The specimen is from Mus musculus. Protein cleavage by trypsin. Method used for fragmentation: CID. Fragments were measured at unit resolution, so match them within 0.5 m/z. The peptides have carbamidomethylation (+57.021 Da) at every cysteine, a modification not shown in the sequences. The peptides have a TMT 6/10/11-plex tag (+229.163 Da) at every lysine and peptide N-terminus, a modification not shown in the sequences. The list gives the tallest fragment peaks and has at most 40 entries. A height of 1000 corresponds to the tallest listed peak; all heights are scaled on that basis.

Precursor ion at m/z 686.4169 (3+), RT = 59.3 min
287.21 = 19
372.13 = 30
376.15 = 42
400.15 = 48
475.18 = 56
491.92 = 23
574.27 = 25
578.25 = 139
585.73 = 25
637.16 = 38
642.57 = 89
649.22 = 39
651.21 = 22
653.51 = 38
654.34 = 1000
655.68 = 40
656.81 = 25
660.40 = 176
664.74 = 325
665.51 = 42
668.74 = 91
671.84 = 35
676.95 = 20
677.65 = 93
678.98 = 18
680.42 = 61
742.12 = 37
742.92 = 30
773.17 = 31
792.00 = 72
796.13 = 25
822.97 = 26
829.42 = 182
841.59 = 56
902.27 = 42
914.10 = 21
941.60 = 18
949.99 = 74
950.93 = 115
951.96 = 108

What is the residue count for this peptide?
The peptide has 12 residues.

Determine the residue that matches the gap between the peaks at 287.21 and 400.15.
Observed difference: 112.94. Matching residue: leucine or isoleucine (L/I). Residue mass: 113.08.

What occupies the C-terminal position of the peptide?
The residue is lysine (K).

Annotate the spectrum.
y10^2 at 829.42; b6^2 at 578.25; b7^2 at 642.57; b10^2 at 792.00; b11^2 at 841.59; y2 at 475.18; b2 at 400.15; y1 at 376.15; a2 at 372.13; y3 at 574.27; b1 at 287.21

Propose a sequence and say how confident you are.
  GIPWKDEAQVVK (very strong, 99%)

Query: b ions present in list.
b1, b2, b6, b7, b10 and b11.